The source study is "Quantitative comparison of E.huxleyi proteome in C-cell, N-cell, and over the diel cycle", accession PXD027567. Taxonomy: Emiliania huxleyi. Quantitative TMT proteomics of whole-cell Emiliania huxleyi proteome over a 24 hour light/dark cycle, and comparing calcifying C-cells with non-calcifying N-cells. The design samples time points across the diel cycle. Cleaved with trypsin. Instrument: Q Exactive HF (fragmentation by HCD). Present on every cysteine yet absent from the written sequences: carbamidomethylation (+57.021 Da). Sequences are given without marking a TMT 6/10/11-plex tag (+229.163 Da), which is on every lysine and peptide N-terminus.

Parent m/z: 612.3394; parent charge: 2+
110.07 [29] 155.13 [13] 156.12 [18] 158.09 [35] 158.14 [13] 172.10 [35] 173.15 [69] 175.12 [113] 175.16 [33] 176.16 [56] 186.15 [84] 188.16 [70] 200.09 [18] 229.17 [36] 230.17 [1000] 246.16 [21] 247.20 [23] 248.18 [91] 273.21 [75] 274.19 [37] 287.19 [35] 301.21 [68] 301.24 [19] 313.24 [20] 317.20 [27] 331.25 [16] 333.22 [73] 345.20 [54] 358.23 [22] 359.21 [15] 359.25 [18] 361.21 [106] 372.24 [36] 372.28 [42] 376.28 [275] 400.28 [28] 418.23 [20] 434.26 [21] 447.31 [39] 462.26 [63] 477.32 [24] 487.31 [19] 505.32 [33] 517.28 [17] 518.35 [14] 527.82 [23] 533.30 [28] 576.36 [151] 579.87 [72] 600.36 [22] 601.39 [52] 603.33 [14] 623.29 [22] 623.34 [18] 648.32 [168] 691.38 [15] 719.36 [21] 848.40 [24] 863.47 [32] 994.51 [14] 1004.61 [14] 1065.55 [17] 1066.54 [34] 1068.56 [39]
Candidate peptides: {"MTADAEK": "99%"}
Elemental formula: C46[13C]8H92N10[15N]2O17S; Calculated mass: 1222.6633 Da; Intensity explained: 55%; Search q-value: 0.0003; Neutral mass: 1222.664 Da; Order taken from the database: none
Peak identities: 376.28 [y1], 505.32 [y2], 576.36 [y3], 691.38 [y4], 863.47 [y6], 361.21 [b1], 462.26 [b2], 533.30 [b3], 648.32 [b4], 719.36 [b5], 848.40 [b6], 359.25 [y1-NH3], 487.31 [y2-H2O], 333.22 [a1], 434.26 [a2], 603.33 [precursor-H2O²⁺], 230.17 [whole tag]